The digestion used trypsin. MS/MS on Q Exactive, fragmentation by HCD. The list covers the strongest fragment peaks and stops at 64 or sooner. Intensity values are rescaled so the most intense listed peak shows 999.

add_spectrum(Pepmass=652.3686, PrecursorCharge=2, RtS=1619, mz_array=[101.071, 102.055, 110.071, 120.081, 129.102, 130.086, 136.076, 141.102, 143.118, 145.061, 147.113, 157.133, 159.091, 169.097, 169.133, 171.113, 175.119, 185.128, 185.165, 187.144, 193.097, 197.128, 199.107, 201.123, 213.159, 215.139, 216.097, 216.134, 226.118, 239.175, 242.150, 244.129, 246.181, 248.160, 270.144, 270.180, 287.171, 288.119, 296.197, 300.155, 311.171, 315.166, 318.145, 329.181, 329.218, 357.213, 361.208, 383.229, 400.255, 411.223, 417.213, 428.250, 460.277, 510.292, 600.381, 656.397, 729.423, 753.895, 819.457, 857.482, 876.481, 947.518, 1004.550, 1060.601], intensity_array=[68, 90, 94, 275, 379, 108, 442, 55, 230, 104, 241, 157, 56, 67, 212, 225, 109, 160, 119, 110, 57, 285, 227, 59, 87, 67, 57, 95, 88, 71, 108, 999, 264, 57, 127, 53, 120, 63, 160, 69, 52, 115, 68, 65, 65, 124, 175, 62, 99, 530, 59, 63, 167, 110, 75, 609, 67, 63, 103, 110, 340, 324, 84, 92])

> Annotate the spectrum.
y1-H2O	129.102
y1-NH3	130.086
Y immonium	136.076
b2	145.061
y1	147.113
int LA-CO	157.133
int PV-CO	169.133
int LA	185.128
int VL-CO	185.165
int PV	197.128
int VL	213.159
a3	216.134
b3-H2O	226.118
int LAG	242.150
b3	244.129
y2	246.181
int GVL	270.180
int PVV	296.197
int GYP	318.145
a4	329.218
b4	357.213
y3	361.208
a5	400.255
int PVVD	411.223
int GYPV	417.213
b5	428.250
y4	460.277
int PVVDV	510.292
y6	656.397
y7	819.457
y8	876.481
y9	947.518
y10	1060.601

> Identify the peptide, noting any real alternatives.
SGVLAGYPVVDVK, probability 99%

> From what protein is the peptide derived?
Elongation factor G (fusA, A0A2A7ADE3, Faecalibacterium prausnitzii), residues 566 to 578 (other genes whose proteins hold it: 1).

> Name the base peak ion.
m/z 244.129 is identified as b3, representing the first 3 residues (SGV), charge 1+.

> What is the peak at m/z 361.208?
The ion at m/z 361.208 is y3, corresponding to the last 3 residues (DVK), charge 1+.

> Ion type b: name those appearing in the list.
b2, b3, b4 and b5.